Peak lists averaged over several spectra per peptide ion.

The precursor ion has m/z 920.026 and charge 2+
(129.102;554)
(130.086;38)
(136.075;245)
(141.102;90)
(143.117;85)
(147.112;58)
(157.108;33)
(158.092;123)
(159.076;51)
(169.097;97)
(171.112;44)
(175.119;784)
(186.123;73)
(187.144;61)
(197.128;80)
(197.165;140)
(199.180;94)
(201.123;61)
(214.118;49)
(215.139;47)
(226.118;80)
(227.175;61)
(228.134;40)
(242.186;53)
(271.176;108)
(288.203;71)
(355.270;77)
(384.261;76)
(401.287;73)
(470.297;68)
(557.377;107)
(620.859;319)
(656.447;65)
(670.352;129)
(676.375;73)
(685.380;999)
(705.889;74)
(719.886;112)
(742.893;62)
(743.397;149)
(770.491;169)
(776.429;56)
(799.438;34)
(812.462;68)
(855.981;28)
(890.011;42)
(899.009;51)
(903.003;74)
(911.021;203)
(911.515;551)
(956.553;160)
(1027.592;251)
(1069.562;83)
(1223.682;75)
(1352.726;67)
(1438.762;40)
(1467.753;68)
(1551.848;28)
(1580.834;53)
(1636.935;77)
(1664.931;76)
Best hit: KLLDEGRAGENVGVLLR
Estimated confidence: 0.99
PTMs: none
Molecular formula: C79H139N25O25
Theoretical neutral mass: 1838.0374 Da
Cleavages seen: 14 of 16
Stretches of unproven order: G6-R7, G9-E10
Labelled peaks: y1-H2O 157.108, y1-NH3 158.092, y1 175.119, internal NV-CO 186.123, internal LL-CO 199.180, internal NV 214.118, internal LL 227.175, b2 242.186, y2-NH3 271.176, y2 288.203, b3 355.270, y3-NH3 384.261, y3 401.287, b4 470.297, y5 557.377, y12^2+ 620.859, y6 656.447, b13^2+ 670.352, y13-H2O^2+ 676.375, y13^2+ 685.380, b14^2+ 719.886, y14^2+ 742.893, y7 770.491, b15^2+ 776.429, y15^2+ 799.438, b7 812.462, y16^2+ 855.981, precursor-H2O^2+ 911.021, precursor-NH3^2+ 911.515, y9 956.553, y10 1027.592, b10 1069.562, y12-NH3 1223.682, y13-NH3 1352.726, b14 1438.762, y14-NH3 1467.753, b15 1551.848, y15-NH3 1580.834, a16 1636.935, b16 1664.931

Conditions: Sample species: Escherichia coli. The method of fragmentation was HCD.